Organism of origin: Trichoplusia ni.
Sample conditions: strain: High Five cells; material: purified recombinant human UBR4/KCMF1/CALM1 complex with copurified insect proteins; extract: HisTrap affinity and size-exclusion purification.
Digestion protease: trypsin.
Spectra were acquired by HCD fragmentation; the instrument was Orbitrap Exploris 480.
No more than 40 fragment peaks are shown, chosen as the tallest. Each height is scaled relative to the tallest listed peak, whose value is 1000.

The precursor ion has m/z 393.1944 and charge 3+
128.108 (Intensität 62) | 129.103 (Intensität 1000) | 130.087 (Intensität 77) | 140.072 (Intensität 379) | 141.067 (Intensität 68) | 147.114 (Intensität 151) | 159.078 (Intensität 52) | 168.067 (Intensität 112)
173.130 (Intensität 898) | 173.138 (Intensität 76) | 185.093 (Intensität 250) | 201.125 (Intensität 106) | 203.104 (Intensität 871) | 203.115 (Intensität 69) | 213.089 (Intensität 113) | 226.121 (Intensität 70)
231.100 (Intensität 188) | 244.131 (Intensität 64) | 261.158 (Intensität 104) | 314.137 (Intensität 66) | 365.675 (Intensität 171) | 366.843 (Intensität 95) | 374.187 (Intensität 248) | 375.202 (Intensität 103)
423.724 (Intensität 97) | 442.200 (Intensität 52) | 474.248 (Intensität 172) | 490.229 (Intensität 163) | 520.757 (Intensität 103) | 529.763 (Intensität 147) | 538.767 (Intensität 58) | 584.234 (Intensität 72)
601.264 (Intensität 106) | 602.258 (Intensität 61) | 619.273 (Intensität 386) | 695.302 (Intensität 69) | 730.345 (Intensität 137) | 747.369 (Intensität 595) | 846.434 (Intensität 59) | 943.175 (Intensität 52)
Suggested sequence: TETVKEDNNK
Confidence: 0.99
Modified residues: none
Precursor error: -0.7 ppm
Explained intensity: 79%
Bond coverage: 9 of 9
Source protein: Eukaryotic translation initiation factor 4 gamma 3 isoform X1 (LOC113495640, A0A7E5VPR5)
Measured neutral mass: 1176.561 Da
Order taken from the database: none
Peak annotations:
- 147.114: y(1)
- 261.158: y(2)
- 375.202: y(3)
- 490.229: y(4)
- 619.273: y(5)
- 747.369: y(6)
- 374.187: y(6)^2
- 846.434: y(7)
- 423.724: y(7)^2
- 474.248: y(8)^2
- 538.767: y(9)^2
- 231.100: b(2)
- 129.103: y(1)-H2O
- 130.087: y(1)-NH3
- 244.131: y(2)-NH3
- 601.264: y(5)-H2O
- 730.345: y(6)-NH3
- 365.675: y(6)-NH3^2
- 529.763: y(9)-H2O^2
- 213.089: b(2)-H2O
- 314.137: b(3)-H2O
- 203.104: a(2)
- 173.130: TV-CO internal
- 201.125: TV internal